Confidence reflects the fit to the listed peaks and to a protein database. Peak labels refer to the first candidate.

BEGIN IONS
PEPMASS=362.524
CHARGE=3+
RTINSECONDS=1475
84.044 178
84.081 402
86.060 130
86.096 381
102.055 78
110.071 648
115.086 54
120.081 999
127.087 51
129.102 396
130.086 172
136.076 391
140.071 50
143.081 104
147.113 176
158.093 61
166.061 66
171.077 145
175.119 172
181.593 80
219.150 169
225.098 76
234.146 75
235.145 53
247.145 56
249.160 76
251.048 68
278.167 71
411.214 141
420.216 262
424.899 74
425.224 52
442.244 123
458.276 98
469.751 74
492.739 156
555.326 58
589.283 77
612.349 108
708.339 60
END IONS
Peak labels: 147.113 y1; 234.146 y2; 589.283 y5; 420.216 y7^2; 469.751 y8^2; 247.145 b2; 129.102 y1-H2O; 130.086 y1-NH3; 708.339 y6-H2O; 411.214 y7-H2O^2; 219.150 a2; 225.098 internal HS; 84.081 imm. K-NH3; 86.096 imm. L/I; 110.071 imm. H; 120.081 imm. F
Sequence: FVIHHSMSK
How sure: 0.99
Formula: C49H76N14O12S
Calculated monoisotopic mass: 1084.5488 Da
Bond coverage: 5 of 8
From protein: ATP-dependent DNA helicase Q1 (RECQL, P46063)
Residues: 385-393
Species: Homo sapiens
Neutral mass: 1084.550 Da

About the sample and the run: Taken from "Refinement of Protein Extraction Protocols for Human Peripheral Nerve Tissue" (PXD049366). The biological material was derived from Homo sapiens. Experimental condition: material: sural nerve tissue, fresh frozen; extract: RIPA buffer then 8 M urea, Bullet Blender; dose: 4700 µg tissue. Digestion: trypsin. Fragmentation: HCD; instrument: Orbitrap Eclipse.